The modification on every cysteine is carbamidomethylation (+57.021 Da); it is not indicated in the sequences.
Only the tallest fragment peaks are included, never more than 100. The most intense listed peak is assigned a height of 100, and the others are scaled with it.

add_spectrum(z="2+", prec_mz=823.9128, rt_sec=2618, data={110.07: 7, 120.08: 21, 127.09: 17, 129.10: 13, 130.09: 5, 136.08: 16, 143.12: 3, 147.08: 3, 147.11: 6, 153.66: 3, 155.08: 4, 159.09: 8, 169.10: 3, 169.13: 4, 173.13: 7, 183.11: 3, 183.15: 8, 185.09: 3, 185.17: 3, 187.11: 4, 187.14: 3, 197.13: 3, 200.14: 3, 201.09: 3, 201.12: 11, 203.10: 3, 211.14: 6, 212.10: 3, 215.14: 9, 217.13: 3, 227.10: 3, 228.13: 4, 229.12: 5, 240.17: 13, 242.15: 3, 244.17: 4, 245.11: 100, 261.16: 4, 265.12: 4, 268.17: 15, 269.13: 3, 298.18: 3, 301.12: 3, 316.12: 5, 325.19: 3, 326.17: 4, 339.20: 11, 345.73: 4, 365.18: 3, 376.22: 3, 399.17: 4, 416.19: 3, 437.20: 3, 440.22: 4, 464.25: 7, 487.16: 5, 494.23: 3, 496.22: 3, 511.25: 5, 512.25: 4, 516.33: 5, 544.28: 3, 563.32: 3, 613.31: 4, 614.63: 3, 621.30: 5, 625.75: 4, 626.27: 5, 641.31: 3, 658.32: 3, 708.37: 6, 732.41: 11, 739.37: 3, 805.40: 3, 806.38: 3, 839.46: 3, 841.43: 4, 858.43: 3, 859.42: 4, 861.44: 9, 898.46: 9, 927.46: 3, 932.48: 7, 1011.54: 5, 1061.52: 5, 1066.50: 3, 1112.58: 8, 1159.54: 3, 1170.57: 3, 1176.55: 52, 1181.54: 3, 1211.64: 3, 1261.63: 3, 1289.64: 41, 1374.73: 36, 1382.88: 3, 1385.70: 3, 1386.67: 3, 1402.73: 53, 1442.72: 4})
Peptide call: RVFITDEAEDLIPE 90%
Precursor error: -5.4 ppm; Intensity explained: 51%; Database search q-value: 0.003; Precursor neutral mass: 1645.811 Da; Termini: one end was not made by the enzyme; Residues the ladder does not order: R1-I4, T5-D6, P13-E14
Assignments: y2 = 245.11, b12 = 1402.73, b10 = 1176.55, b11 = 1289.64, a12 = 1374.73, imm(F) = 120.08, b6 = 732.41, internal IT = 215.14, b7 = 861.44, internal IP-CO = 183.15, b8 = 932.48, internal IP = 211.14, internal DEA = 316.12, b4 = 516.33, b9 = 1061.52, internal FI = 261.16, y2-H2O = 227.10, b12-NH3 = 1385.70, internal IT-CO = 187.14, internal IT-H2O = 197.13, internal EA = 201.09, b10-NH3 = 1159.54

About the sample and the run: Source species: Saccharomyces cerevisiae. Recorded for this sample: material: affinity-purified protein complexes from cell lysate; medium: YPD rich medium; time: grown to OD600 1.0; extract: anti-FLAG or IgG bead affinity purification, on-bead trypsin digest. Proteolysis was carried out with trypsin. MS instrument: Q Exactive HF | fragmentation: HCD.